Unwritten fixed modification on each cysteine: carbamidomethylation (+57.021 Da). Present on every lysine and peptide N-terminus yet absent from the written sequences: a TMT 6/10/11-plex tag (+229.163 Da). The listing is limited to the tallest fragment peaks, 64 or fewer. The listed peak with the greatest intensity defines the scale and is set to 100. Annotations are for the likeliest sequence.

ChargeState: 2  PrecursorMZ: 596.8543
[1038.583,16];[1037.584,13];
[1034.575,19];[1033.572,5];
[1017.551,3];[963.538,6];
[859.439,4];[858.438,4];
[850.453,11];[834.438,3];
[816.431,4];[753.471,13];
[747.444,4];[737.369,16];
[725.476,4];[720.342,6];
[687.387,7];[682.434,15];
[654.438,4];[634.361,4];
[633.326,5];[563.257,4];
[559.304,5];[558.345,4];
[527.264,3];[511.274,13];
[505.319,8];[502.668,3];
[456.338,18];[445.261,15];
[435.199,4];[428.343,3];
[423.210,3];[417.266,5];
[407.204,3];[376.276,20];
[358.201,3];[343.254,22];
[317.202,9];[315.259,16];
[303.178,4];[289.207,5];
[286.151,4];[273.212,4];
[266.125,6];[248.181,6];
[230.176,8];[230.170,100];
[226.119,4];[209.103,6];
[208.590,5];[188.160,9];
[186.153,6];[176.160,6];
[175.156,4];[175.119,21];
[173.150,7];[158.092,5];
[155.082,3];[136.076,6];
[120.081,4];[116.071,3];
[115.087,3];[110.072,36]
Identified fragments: y1 at 175.119, y2 at 303.178, y4 at 511.274, y6 at 737.369, y7 at 850.453, b1 at 343.254, b2 at 456.338, b4 at 682.434, b5 at 753.471, y1-NH3 at 158.092, y2-NH3 at 286.151, y3-NH3 at 423.210, y6-NH3 at 720.342, a1 at 315.259, a2 at 428.343, a4 at 654.438, a5 at 725.476, int(PEAH) at 435.199, int(PEAHQ) at 563.257, imm H at 110.072, tag ion at 230.170
ID: ILPEAHQR (0.99)
Molecular formula: C50[13C]4H90N15[15N]O14; Monoisotopic mass: 1191.6927 Da; Matched intensity: 54%; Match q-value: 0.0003; Protein match: Valine--tRNA ligase (VARS1, P26640); Organism: Homo sapiens; Observed mass: 1191.694 Da; Residues whose order the peaks leave open: P3-E4

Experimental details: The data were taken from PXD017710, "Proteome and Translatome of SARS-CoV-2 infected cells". Sample species: Homo sapiens. Recorded for this sample: run type: fraction series; material: cells; fraction: 4. Proteins were cut into peptides with trypsin. For these measurements the instrument was Q Exactive HF and fragmentation was done by HCD.